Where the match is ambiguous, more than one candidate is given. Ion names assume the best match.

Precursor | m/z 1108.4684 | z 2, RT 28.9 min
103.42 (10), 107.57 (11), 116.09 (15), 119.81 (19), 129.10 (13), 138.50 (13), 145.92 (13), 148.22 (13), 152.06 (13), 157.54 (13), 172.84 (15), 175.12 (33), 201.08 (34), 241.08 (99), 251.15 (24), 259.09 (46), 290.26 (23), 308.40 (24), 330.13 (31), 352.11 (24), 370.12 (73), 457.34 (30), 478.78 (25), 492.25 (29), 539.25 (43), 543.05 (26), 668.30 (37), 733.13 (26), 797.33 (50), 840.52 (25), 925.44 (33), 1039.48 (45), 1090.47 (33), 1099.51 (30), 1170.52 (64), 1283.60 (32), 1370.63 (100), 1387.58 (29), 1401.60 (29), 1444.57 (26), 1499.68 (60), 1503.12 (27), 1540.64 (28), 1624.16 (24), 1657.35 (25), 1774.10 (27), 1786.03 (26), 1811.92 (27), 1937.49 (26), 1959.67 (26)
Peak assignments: y12+ = 1370.63, b2-H2O+ = 241.08, b3-H2O+ = 370.12, y10+ = 1170.52, y13+ = 1499.68, y7+ = 797.33, b2+ = 259.09, y9+ = 1039.48, y5+ = 539.25, y6+ = 668.30, int. EA = 201.08, y8+ = 925.44, y1+ = 175.12, y11+ = 1283.60, int. EEA = 330.13, b12-H2O+ = 1401.60
Match: EEEAEEESLMNKEESYGGR (confident)
Calculated mass: 2214.9223 Da
Cleavages seen: 11 of 18
Precursor neutral mass: 2214.922 Da
Order not shown by the fragments: E3-E6, S15-G18

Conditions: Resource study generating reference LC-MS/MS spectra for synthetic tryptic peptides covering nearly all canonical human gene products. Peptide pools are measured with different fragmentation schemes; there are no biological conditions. Sample conditions: run type: standard. Fragmentation mode: HCD. Material: synthetic peptides.